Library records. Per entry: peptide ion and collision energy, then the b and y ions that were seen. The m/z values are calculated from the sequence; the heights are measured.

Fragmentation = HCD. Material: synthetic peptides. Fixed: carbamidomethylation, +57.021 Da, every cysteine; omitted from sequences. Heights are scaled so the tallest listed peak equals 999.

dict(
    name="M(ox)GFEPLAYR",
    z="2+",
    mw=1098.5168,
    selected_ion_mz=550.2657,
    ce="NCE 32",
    peakList={
    175.119: (90, "y1"),
    205.064: (280, "b2"),
    310.182: (140, "y5 2+"),
    338.182: (60, "y2"),
    352.133: (320, "b3"),
    409.219: (110, "y3"),
    481.175: (60, "b4"),
    522.303: (60, "y4"),
    619.356: (999, "y5"),
    748.399: (400, "y6"),
    762.349: (10, "b7"),
    895.467: (160, "y7"),
    952.489: (140, "y8")
}
)

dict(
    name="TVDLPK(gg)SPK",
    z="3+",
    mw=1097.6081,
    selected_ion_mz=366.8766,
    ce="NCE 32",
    peakList={
    147.113: (130, "y1"),
    201.123: (999, "b2"),
    244.166: (240, "y2"),
    316.150: (250, "b3"),
    331.198: (280, "y3"),
    335.698: (380, "y5 2+"),
    392.240: (20, "y6 2+"),
    428.232: (80, "b7 2+"),
    429.234: (10, "b4"),
    573.336: (120, "y4"),
    670.388: (480, "y5"),
    783.472: (20, "y6"),
    898.499: (20, "y7")
}
)

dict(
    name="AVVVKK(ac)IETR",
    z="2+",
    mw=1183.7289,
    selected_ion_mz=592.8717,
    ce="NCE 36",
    peakList={
    171.113: (679, "b2"),
    175.119: (200, "y1"),
    270.181: (539, "b3"),
    276.167: (360, "y2"),
    369.250: (40, "b4"),
    405.209: (100, "y3"),
    408.751: (340, "y6 2+"),
    458.285: (250, "y7 2+"),
    497.345: (40, "b5"),
    507.819: (190, "y8 2+"),
    518.293: (300, "y4"),
    557.353: (50, "y9 2+"),
    667.450: (50, "b6"),
    688.399: (819, "y5"),
    816.494: (999, "y6"),
    915.562: (769, "y7"),
    1014.631: (430, "y8")
}
)

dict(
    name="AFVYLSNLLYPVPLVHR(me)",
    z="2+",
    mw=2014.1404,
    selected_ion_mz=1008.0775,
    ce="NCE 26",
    peakList={
    189.135: (40, "y1"),
    318.181: (80, "b3"),
    481.245: (80, "b4"),
    594.329: (50, "b5"),
    635.399: (150, "y5"),
    831.520: (999, "y7"),
    849.490: (60, "y14 2+"),
    908.488: (280, "b8"),
    994.583: (589, "y8"),
    1021.572: (200, "b9"),
    1107.667: (480, "y9"),
    1220.751: (80, "y10"),
    1334.794: (70, "y11"),
    1421.826: (270, "y12")
}
)

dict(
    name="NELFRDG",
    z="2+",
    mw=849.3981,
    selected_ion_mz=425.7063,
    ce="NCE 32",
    peakList={
    191.066: (30, "y2"),
    244.093: (130, "b2"),
    347.167: (220, "y3"),
    357.177: (30, "b3"),
    494.236: (999, "y4"),
    607.320: (669, "y5"),
    736.362: (110, "y6")
}
)

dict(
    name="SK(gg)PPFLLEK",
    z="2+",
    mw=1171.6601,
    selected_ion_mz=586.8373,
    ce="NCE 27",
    peakList={
    147.113: (20, "y1"),
    330.177: (240, "b2"),
    389.239: (10, "y3"),
    422.252: (40, "y7 2+"),
    543.321: (20, "y8 2+"),
    746.445: (30, "y6"),
    784.435: (10, "b6"),
    843.497: (999, "y7")
}
)

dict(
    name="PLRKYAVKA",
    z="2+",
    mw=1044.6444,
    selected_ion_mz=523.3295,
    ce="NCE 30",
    peakList={
    218.150: (320, "y2"),
    317.218: (30, "y3"),
    365.224: (30, "b6 2+"),
    367.245: (20, "b3"),
    388.255: (10, "y4"),
    414.758: (220, "b7 2+"),
    478.806: (999, "b8 2+"),
    495.340: (20, "b4"),
    658.404: (40, "b5"),
    729.441: (130, "b6"),
    828.509: (619, "b7")
}
)

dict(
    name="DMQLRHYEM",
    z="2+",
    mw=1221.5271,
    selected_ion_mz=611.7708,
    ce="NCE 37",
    peakList={
    150.058: (214, "y1"),
    247.075: (196, "b2"),
    279.101: (36, "y2"),
    375.133: (250, "b3"),
    391.192: (303, "b6 2+"),
    472.724: (107, "b7 2+"),
    488.217: (54, "b4"),
    488.737: (36, "y7 2+"),
    537.245: (125, "b8 2+"),
    579.223: (107, "y4"),
    644.318: (999, "b5"),
    735.324: (285, "y5"),
    781.377: (963, "b6"),
    848.408: (375, "y6"),
    944.441: (71, "b7"),
    976.467: (375, "y7"),
    1073.483: (36, "b8")
}
)

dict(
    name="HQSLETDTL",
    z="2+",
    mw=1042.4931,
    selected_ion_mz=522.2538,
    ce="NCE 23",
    peakList={
    132.102: (350, "y1"),
    233.150: (440, "y2"),
    266.125: (80, "b2"),
    298.145: (60, "b5 2+"),
    348.177: (40, "y3"),
    348.669: (30, "b6 2+"),
    353.157: (20, "b3"),
    406.183: (80, "b7 2+"),
    449.224: (40, "y4"),
    456.707: (420, "b8 2+"),
    466.241: (130, "b4"),
    578.267: (20, "y5"),
    595.283: (490, "b5"),
    696.331: (190, "b6"),
    811.358: (999, "b7"),
    912.406: (579, "b8")
}
)

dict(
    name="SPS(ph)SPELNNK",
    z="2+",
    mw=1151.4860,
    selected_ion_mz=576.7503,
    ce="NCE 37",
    peakList={
    147.113: (320, "y1"),
    185.092: (919, "b2"),
    261.156: (340, "y2"),
    352.090: (80, "b3"),
    357.693: (749, "y6 2+"),
    375.199: (549, "y3"),
    439.122: (30, "b4"),
    488.283: (500, "y4"),
    533.234: (110, "y9 2+"),
    617.325: (330, "y5"),
    665.218: (60, "b6"),
    714.378: (999, "y6"),
    801.410: (320, "y7")
}
)